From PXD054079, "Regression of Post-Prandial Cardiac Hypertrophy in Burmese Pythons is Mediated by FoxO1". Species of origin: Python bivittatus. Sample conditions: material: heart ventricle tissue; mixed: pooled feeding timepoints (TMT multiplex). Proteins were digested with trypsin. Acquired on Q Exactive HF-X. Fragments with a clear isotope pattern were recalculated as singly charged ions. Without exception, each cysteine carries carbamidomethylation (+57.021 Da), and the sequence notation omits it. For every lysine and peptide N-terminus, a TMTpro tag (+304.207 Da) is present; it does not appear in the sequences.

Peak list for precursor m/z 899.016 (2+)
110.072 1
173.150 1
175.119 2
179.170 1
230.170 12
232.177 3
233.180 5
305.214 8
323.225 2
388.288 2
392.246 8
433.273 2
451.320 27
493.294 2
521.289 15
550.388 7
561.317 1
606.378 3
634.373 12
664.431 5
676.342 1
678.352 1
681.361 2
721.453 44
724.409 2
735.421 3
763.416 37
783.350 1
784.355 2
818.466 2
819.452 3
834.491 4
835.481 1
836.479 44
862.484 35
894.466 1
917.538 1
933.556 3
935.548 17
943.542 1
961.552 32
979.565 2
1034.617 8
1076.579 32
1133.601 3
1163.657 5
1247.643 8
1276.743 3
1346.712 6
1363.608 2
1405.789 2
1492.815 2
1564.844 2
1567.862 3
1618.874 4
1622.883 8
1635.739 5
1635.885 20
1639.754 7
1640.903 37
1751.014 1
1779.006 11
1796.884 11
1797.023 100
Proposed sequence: SELEVVN(deam)GNVK 99%
Modified residues: deamidation on N7
Chemical formula: C66[13C]14H135N15[15N]4O26
Bond coverage: 10 of 10
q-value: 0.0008
Protein: Target of Myb protein 1 (TOM1, A0A9F2QZ17)
Residues: 221-231
Order taken from the database: none
Annotated peaks: 1797.02 prec, 836.48 y5, 721.45 y4, 763.42 b4, 862.48 b5, 961.55 b6, 1076.58 b7, 451.32 y1, 935.55 y6, 521.29 b2, 634.37 b3, 305.21 intact tag, 1034.62 y7, 392.25 b1, 1247.64 b9, 550.39 y2, 1346.71 b10, 664.43 y3, 1163.66 y8, 834.49 a5, 735.42 a4, 1276.74 y9, 1133.60 b8, 606.38 a3, 933.56 a6, 819.45 y5-NH3, 493.29 a2, 1405.79 y10, 943.54 b6-H2O